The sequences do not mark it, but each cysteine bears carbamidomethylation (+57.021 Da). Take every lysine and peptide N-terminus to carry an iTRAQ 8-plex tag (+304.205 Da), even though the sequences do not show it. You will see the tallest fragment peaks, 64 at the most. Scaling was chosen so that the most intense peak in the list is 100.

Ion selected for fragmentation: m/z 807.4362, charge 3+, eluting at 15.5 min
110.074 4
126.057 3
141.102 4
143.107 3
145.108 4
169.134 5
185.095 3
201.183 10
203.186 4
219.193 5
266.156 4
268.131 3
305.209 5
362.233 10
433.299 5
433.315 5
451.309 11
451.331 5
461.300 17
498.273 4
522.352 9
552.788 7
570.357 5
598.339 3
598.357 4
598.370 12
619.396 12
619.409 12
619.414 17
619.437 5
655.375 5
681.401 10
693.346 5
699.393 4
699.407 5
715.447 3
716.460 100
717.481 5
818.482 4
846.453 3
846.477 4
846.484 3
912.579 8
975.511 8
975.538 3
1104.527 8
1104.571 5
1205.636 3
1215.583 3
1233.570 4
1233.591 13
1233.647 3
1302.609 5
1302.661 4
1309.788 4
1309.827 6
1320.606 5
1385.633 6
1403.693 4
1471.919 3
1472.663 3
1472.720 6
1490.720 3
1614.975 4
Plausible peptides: {"GVHTFEEESTSPVPPAK": "99%"}
Modified residues: only the fixed ones
Calculated monoisotopic mass: 2419.2845 Da
Neutral mass: 2419.287 Da
Peak assignments:
110.07 → H immonium
362.23 → b1
433.32 → a2
461.30 → b2
522.35 → y2
552.79 → b7 2+
570.36 → a3
598.36 → b3
619.41 → y3
681.40 → b4-H2O
699.41 → b4
716.46 → y4
818.48 → a5
846.48 → b5
912.58 → y6
975.51 → b6
1104.57 → b7
1215.58 → b8-H2O
1233.59 → b8
1302.61 → b9-H2O
1403.69 → b10-H2O
1490.72 → b11-H2O

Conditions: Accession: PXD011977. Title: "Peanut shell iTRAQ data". Organism of origin: Arachis hypogaea. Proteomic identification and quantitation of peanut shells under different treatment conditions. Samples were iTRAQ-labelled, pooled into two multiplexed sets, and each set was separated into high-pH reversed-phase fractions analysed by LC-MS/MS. The sample: run type: fraction series; material: shell; extract: high-pH reversed-phase peptide fraction; itraq channels: mixed treatment conditions. Cleaved with trypsin. Measurements were performed with TripleTOF 5600 as the instrument.